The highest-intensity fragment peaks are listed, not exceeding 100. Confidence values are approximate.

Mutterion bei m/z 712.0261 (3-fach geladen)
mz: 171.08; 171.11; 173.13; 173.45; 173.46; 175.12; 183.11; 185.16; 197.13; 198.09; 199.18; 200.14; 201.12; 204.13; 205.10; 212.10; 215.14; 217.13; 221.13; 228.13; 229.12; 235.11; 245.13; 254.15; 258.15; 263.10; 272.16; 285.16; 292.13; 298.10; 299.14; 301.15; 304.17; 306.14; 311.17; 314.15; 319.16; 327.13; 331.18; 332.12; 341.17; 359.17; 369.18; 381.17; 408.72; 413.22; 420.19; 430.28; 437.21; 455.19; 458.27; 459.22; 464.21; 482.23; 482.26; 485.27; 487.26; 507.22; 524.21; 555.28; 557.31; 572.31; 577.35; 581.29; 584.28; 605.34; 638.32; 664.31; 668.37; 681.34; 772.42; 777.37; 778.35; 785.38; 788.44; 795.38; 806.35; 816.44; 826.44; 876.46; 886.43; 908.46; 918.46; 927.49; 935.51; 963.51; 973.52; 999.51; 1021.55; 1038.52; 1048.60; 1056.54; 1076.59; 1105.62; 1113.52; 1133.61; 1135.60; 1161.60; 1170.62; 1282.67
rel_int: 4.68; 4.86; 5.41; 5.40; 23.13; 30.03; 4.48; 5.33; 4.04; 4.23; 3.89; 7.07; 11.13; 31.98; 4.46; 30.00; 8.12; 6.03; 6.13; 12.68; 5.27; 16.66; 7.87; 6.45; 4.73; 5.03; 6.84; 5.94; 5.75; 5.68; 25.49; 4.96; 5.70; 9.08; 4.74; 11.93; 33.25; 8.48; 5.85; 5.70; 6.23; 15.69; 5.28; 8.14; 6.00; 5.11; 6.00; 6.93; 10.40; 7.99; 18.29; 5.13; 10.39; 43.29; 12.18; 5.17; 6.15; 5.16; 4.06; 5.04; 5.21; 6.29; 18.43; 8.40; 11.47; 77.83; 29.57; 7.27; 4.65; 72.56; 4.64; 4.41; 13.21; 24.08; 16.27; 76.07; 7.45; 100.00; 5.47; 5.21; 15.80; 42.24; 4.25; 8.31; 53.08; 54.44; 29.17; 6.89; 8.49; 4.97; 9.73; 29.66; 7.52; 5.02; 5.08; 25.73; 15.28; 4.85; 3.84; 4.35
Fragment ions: [(175.12, "y1 +R"), (437.21, "y3 +FD"), (584.28, "y4 +F"), (681.34, "y5 +P"), (341.17, "y5 2+"), (795.38, "y6 +N"), (908.46, "y7 +I"), (1021.55, "y8 +L"), (1135.60, "y9 +N"), (327.13, "b2 +YY"), (455.19, "b3 +Q"), (1113.52, "b10"), (420.19, "y3-NH3"), (664.31, "y5-NH3"), (777.37, "y6-H2O"), (778.35, "y6-NH3"), (524.21, "b4-H2O"), (299.14, "a2"), (258.15, "internal SGL"), (285.16, "internal GLN"), (359.17, "internal NPF"), (507.22, "internal PFFD")]
Candidate peptides:
- YYQSLSSGLNLINPFFDR	very high
Modified residues: none
Molecular formula: C99H144N24O29
Mass error: +1.6 ppm
Matched intensity: 27%
Bond coverage: 10 of 17
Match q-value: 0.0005
From protein: SPFH/Band 7/PHB domain protein (HMPREF0397_1662, D5REM7)
Position in protein: 39-56
Organism: Fusobacterium nucleatum

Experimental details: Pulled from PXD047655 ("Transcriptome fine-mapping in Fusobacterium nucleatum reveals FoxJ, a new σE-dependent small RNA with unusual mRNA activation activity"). The sample material stems from Fusobacterium nucleatum subsp. nucleatum ATCC 23726. Sample conditions: strain: ATCC 23726; material: cells; genome: NZ_CP028109.1. The protease here was trypsin. Precursors were fragmented using HCD; instrument: Orbitrap Fusion.